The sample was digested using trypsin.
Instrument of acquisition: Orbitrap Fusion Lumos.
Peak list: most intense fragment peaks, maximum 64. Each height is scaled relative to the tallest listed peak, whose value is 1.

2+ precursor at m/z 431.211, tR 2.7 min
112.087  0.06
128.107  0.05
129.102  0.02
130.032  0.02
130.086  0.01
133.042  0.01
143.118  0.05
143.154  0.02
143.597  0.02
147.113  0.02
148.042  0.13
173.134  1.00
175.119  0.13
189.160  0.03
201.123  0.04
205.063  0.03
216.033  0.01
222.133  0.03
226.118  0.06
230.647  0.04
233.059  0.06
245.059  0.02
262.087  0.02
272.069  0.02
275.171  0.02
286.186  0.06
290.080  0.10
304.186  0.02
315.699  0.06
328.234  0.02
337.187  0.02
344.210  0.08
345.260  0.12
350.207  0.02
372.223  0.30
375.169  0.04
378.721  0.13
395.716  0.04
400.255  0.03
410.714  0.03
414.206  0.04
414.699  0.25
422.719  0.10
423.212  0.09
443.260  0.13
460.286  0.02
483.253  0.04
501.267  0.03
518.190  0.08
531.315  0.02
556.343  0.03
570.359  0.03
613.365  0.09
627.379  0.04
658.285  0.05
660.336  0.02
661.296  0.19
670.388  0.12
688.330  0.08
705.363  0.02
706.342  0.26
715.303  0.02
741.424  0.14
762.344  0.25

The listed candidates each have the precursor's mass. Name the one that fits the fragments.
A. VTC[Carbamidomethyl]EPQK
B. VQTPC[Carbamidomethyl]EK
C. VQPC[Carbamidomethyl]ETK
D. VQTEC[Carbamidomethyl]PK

The peptide is VTC[Carbamidomethyl]EPQK (A). Counting the matched b and y ions gives 8 for A, 3 for B, 3 for C and 3 for D.

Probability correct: 99%
Annotation: y1-H2O = 129.102 | y1-NH3 = 130.086 | imm. C(cam) = 133.042 | y1 = 147.113 | b2 = 201.123 | y2 = 275.171 | y3 = 372.223 | y4-H2O = 483.253 | y4 = 501.267 | y5 = 661.296 | b6 = 715.303 | y6 = 762.344